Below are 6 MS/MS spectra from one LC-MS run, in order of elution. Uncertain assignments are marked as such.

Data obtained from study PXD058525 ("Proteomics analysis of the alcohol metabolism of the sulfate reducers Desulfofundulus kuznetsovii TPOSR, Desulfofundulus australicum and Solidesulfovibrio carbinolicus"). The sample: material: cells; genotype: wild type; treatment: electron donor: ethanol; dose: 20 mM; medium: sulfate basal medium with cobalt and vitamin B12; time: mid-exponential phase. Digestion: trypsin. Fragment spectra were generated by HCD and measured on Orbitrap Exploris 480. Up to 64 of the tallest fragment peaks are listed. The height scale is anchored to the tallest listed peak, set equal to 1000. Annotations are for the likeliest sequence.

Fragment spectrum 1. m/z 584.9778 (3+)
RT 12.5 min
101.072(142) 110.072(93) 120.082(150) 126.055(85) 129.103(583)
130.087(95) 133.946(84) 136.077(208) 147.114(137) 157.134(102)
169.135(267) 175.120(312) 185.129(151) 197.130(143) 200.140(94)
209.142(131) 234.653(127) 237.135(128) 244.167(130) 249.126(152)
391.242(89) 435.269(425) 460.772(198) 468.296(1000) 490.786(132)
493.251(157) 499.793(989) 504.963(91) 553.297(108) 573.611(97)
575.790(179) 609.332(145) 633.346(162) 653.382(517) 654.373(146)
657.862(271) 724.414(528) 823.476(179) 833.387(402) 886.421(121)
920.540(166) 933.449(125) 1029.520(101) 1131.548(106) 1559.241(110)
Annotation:
175.120	y1
468.296	y4
234.653	y4++
653.382	y6
724.414	y7
823.476	y8
920.540	y9
460.772	y9++
833.387	b8
1029.520	b10
101.072	imm. Q
136.077	imm. Y
Top hit: YKNPDGSAPVAGQPVPR
Probability correct: 90%

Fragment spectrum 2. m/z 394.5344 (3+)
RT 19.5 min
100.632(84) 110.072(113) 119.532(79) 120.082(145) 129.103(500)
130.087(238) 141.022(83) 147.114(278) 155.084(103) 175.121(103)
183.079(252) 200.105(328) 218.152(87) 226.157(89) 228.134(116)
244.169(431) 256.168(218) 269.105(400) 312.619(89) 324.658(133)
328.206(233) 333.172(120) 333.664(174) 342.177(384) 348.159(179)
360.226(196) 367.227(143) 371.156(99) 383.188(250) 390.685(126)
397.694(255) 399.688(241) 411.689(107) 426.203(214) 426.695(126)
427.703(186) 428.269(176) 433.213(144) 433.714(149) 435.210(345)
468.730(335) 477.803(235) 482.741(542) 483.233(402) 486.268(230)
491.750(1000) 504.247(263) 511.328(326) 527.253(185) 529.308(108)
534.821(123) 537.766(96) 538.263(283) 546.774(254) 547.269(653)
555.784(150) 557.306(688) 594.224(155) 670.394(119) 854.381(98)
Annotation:
147.114	y1
218.152	y2
360.226	y4
399.688	y8++
435.210	y9++
491.750	y10++
555.784	y11++
200.105	b2
129.103	y1-H2O
130.087	y1-NH3
390.685	y8-H2O++
426.203	y9-H2O++
426.695	y9-NH3++
482.741	y10-H2O++
483.233	y10-NH3++
546.774	y11-H2O++
547.269	y11-NH3++
183.079	b2-NH3
Top hit: AQLADSVVAAAK with a calcium ion in place of two protons (+37.947 Da); the site is not settled
Probability correct: 90%

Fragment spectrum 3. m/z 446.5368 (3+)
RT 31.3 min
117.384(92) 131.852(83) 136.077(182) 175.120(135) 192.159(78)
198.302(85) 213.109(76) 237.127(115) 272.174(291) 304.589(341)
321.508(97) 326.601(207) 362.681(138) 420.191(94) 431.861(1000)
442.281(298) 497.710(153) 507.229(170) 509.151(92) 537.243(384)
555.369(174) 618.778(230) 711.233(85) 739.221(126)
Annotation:
175.120	y1
272.174	y2
442.281	y4
555.369	y5
420.191	y7++
537.243	y9++
618.778	y10++
237.127	a2
136.077	imm. Y
Top hit: TYYADMLGIPR plus a calcium ion in place of two protons (+37.947 Da), site not determined
Probability correct: 90%

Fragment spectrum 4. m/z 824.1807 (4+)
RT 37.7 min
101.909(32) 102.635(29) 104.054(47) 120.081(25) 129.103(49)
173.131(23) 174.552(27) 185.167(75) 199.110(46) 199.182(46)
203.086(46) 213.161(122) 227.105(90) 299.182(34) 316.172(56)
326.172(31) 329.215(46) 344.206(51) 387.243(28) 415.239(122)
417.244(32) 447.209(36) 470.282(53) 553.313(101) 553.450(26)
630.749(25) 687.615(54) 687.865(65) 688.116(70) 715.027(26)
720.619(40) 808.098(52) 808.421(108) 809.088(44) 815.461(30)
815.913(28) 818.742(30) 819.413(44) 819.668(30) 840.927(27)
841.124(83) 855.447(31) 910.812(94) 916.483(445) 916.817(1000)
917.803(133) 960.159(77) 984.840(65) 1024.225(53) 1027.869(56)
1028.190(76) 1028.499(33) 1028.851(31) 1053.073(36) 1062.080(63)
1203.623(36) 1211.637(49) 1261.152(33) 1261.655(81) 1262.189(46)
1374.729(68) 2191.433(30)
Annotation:
329.215	y5++
553.313	y9++
1211.637	y20++
808.098	y20+++
841.124	y21+++
916.483	y23+++
960.159	y24+++
213.161	b2
344.206	b3
415.239	b4
1261.152	b22++
1203.623	y10-NH3
1053.073	y17-NH3++
185.167	a2
387.243	a4
819.413	parent-H2O++++
819.668	parent-NH3++++
316.172	int(LMA)
326.172	int(PEV)
447.209	int(LMAM)
104.054	imm. M
916.817	y23+++ M+1
1261.655	b22++ M+1
Top hit: VLMAMPEVGQDYQIVLERDGYIDNIRVR at M+1
Probability correct: 75%
Next best: VLMAMPEVGQDYQ(deam)IVLERDGYIDNIRVR, 10%
Deamidation and a 13C precursor both add about 1 Da.

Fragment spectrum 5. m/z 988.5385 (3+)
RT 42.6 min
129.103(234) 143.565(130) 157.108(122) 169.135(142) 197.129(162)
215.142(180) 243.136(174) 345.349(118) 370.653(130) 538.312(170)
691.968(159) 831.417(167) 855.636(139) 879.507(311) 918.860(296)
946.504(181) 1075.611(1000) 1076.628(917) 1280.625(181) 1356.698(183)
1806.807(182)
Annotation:
879.507	y7
1075.611	y9
538.312	y9++
243.136	b2
831.417	b15++
215.142	a2
Top hit: ELVTEYVMKGEPVEGIIPVTYERVVL at M+1
Probability correct: 60%

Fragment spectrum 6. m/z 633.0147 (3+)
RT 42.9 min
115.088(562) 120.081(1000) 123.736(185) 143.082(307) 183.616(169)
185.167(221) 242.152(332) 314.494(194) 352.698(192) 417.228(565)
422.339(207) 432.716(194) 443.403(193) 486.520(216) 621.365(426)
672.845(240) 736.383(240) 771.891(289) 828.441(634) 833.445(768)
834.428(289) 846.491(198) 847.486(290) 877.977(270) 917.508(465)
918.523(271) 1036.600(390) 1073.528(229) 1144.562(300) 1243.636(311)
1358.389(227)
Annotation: none
Top hit: no confident match